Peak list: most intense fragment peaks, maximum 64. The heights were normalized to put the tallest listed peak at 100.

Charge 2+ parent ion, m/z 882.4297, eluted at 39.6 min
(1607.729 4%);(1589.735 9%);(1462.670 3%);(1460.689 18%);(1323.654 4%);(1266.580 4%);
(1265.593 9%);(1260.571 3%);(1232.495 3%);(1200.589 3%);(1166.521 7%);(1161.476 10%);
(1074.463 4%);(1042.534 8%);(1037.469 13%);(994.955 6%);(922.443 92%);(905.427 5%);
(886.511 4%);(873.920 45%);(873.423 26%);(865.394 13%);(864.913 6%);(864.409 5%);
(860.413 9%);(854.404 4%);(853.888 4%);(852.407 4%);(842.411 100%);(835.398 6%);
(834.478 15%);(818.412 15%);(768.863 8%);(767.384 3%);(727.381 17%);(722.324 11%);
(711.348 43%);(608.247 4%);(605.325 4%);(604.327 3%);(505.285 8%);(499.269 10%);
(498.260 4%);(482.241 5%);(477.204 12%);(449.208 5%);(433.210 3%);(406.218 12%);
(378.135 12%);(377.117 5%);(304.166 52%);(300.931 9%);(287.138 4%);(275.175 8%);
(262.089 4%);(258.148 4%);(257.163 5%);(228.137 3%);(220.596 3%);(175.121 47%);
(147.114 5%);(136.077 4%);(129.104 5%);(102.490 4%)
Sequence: LNDRVEDSIGTMEER 99%
Theoretical neutral mass: 1762.8156 Da
Error: +16.6 ppm
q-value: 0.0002
Protein: DUF1269 domain-containing protein (BTBSAS_230019, A0A1D2KAT2)
Protein positions: 175-189
Protein's organism: Brochothrix thermosphacta
Measured neutral mass: 1762.845 Da
Peak assignments:
y1	175.121
b2	228.137
int. SIG	258.148
y2-NH3	287.138
y2	304.166
y3	433.210
b4-NH3	482.241
b4	499.269
y12++	711.348
y6	722.324
b6	727.381
y13++	768.863
b7	842.411
precursor-H2O++	873.423
precursor-NH3++	873.920
y8	922.443
y9	1037.469
b9	1042.534
y10	1166.521
y11	1265.593
b13	1460.689
b14	1589.735

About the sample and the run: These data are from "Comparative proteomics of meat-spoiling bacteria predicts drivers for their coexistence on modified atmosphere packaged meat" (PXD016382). Recorded for this sample: material: bacterial cells; medium: meat simulation medium; time: exponential growth phase. The protein sample was treated with trypsin for digestion. The mass spectrometer used was Q Exactive HF-X, with HCD as the fragmentation method.